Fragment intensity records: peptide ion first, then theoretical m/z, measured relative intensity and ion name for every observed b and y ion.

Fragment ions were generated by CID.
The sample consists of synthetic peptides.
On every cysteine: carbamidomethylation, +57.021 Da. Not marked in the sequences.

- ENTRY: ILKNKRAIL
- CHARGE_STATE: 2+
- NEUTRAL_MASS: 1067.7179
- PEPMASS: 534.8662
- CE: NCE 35
Product m/z & Abundance & assignment \\
469.3133 & 100 & b4 \\
469.3189 & 100 & b8++ \\
421.7822 & 74 & y7++ \\
478.3242 & 72 & y8++ \\
714.4621 & 44 & y6 \\
842.5571 & 26 & y7 \\
412.7769 & 24 & b7++ \\
600.4191 & 13 & y5 \\
472.3242 & 9 & y4 \\
227.1754 & 5 & b2 \\
824.5465 & 4 & b7 \\
357.7347 & 3 & y6++ \\
355.2704 & 3 & b3 \\
753.5094 & 3 & b6 \\
377.2583 & 2 & b6++ \\
597.4083 & 2 & b5 \\
955.6411 & 1 & y8 \\
937.6306 & 1 & b8 \\
245.1860 & 1 & y2 \\
300.7132 & 1 & y5++ \\
235.1603 & 1 & b4++ \\
316.2231 & 1 & y3 \\

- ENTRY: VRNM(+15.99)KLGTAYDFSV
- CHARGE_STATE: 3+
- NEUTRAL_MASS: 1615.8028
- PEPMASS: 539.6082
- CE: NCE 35
Product m/z & Abundance & assignment \\
750.3692 & 100 & b13++ \\
706.8532 & 30 & b12++ \\
633.3190 & 9 & b11++ \\
205.1183 & 5 & y2 \\
575.8055 & 2 & b10++ \\
467.2137 & 1 & y4 \\
352.1867 & 1 & y3 \\
379.7207 & 1 & b6++ \\
624.3025 & 1 & y11++ \\
759.3745 & 1 & y13++ \\
630.2770 & 1 & y5 \\
458.7553 & 1 & b8++ \\
517.2551 & 1 & b4 \\
645.3501 & 1 & b5 \\
256.1768 & 1 & b2 \\
408.2314 & 1 & b7++ \\
701.3141 & 1 & y6 \\
323.1787 & 1 & b5++ \\
802.3618 & 1 & y7 \\
758.4341 & 1 & b6 \\
259.1312 & 1 & b4++ \\
681.3239 & 1 & y12++ \\
859.3832 & 1 & y8 \\
972.4673 & 1 & y9 \\
1150.6038 & 1 & b10 \\
550.7848 & 1 & y10++ \\
1247.5977 & 1 & y11 \\
987.5404 & 1 & b9 \\

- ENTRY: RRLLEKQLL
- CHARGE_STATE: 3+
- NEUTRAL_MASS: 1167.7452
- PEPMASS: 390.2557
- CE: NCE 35
Product m/z & Abundance & assignment \\
519.3326 & 100 & b8++ \\
462.7905 & 65 & b7++ \\
398.7612 & 47 & b6++ \\
245.1860 & 10 & y2 \\
334.7137 & 8 & b5++ \\
132.1019 & 7 & y1 \\
501.3395 & 2 & y4 \\
251.1734 & 2 & y4++ \\
373.2445 & 1 & y3 \\
668.4202 & 1 & b5 \\
315.6947 & 1 & y5++ \\
313.2095 & 1 & b2 \\
630.3821 & 1 & y5 \\
426.2935 & 1 & b3 \\
796.5152 & 1 & b6 \\
539.3776 & 1 & b4 \\
743.4662 & 1 & y6 \\
856.5502 & 1 & y7 \\
924.5737 & 1 & b7 \\

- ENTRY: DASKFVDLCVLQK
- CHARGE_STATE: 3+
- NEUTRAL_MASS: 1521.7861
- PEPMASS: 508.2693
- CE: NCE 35
Product m/z & Abundance & assignment \\
668.8683 & 100 & y11++ \\
647.3545 & 34 & y5 \\
487.3239 & 25 & y4 \\
438.2364 & 23 & y7++ \\
438.7267 & 23 & b8++ \\
688.8476 & 22 & b12++ \\
648.3351 & 21 & b6 \\
763.3621 & 18 & b7 \\
388.2554 & 16 & y3 \\
380.7229 & 16 & y6++ \\
624.8183 & 15 & b11++ \\
625.3523 & 15 & y10++ \\
324.1809 & 11 & y5++ \\
568.2762 & 10 & b10++ \\
876.4462 & 10 & b8 \\
187.0713 & 8 & b2 \\
760.4386 & 6 & y6 \\
382.1847 & 6 & b7++ \\
275.1370 & 5 & b5++ \\
275.1714 & 5 & y2 \\
518.7421 & 4 & b9++ \\
875.4655 & 4 & y7 \\
402.1983 & 3 & b4 \\
1135.5452 & 3 & b10 \\
147.1128 & 2 & y1 \\
1036.4768 & 2 & b9 \\
704.3868 & 2 & y12++ \\
274.1034 & 2 & b3 \\
244.1656 & 1 & y4++ \\
549.2667 & 1 & b5 \\
561.3048 & 1 & y9++ \\
1248.6293 & 1 & b11 \\
1121.6023 & 1 & y9 \\

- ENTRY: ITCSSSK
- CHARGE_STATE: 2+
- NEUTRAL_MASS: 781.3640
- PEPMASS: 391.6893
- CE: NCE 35
Product m/z & Abundance & assignment \\
568.2396 & 100 & y5 \\
669.2872 & 37 & y6 \\
215.1390 & 33 & b2 \\
375.1697 & 13 & b3 \\
408.2089 & 8 & y4 \\
335.1472 & 6 & y6++ \\
147.1128 & 4 & y1 \\
549.2337 & 4 & b5 \\
284.6234 & 4 & y5++ \\
321.1768 & 3 & y3 \\
636.2657 & 2 & b6 \\
234.1448 & 2 & y2 \\
462.2017 & 1 & b4 \\

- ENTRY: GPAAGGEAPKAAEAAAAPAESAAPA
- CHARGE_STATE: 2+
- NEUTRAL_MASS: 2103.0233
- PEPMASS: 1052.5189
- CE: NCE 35
Product m/z & Abundance & assignment \\
1391.6914 & 100 & b17 \\
959.4687 & 97 & b23++ \\
713.3464 & 45 & y8 \\
923.9501 & 32 & b22++ \\
1320.6543 & 32 & b16 \\
1249.6172 & 20 & b15 \\
784.3835 & 15 & y9 \\
1178.5801 & 10 & b14 \\
888.4316 & 9 & b21++ \\
1107.5430 & 7 & b13 \\
1559.7812 & 7 & b19 \\
1493.7594 & 6 & y17 \\
978.5003 & 6 & b12 \\
855.4207 & 5 & y10 \\
611.2784 & 4 & b8 \\
1917.9301 & 4 & b23 \\
844.9156 & 4 & b20++ \\
1846.8929 & 4 & b22 \\
926.4578 & 3 & y11 \\
997.4949 & 3 & y12 \\
907.4632 & 3 & b11 \\
1688.8239 & 3 & b20 \\
545.2566 & 3 & y6 \\
836.4261 & 3 & b10 \\
1007.9951 & 2 & b24++ \\
1564.7965 & 2 & y18 \\
696.3493 & 2 & b17++ \\
875.9340 & 2 & y20++ \\
780.3943 & 2 & b19++ \\
1126.5375 & 2 & y13 \\
847.4232 & 1 & y19++ \\
1488.7441 & 1 & b18 \\
540.2413 & 1 & b7 \\
625.3122 & 1 & b15++ \\
939.9633 & 1 & y22++ \\
1268.6117 & 1 & y15 \\
554.2751 & 1 & b13++ \\
660.8307 & 1 & b16++ \\
1197.5746 & 1 & y14 \\
708.3311 & 1 & b9 \\
744.8757 & 1 & b18++ \\
1396.7067 & 1 & y16 \\
904.4447 & 1 & y21++ \\
616.2937 & 1 & y7 \\
975.4818 & 1 & y23++ \\
747.3834 & 1 & y17++ \\
411.1987 & 1 & b6 \\
1750.8606 & 1 & y20 \\
1693.8391 & 1 & y19 \\
1775.8558 & 1 & b21 \\
1807.8821 & 1 & y21 \\
329.1819 & 1 & y4 \\
297.1557 & 1 & b4 \\
416.2140 & 1 & y5 \\
354.1772 & 1 & b5 \\
589.7936 & 1 & b14++ \\
489.7538 & 1 & b12++ \\

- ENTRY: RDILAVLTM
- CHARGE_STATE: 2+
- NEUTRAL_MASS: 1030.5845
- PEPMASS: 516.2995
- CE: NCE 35
Product m/z & Abundance & assignment \\
441.7740 & 100 & b8++ \\
781.4930 & 55 & b7 \\
668.4090 & 48 & b6 \\
251.1060 & 33 & y2 \\
364.1901 & 29 & y3 \\
882.5407 & 27 & b8 \\
498.3035 & 17 & b4 \\
569.3406 & 17 & b5 \\
391.2502 & 15 & b7++ \\
463.2585 & 11 & y4 \\
150.0583 & 4 & y1 \\
534.2956 & 2 & y5 \\
385.2194 & 2 & b3 \\
334.7081 & 1 & b6++ \\
647.3796 & 1 & y6 \\
272.1353 & 1 & b2 \\
760.4637 & 1 & y7 \\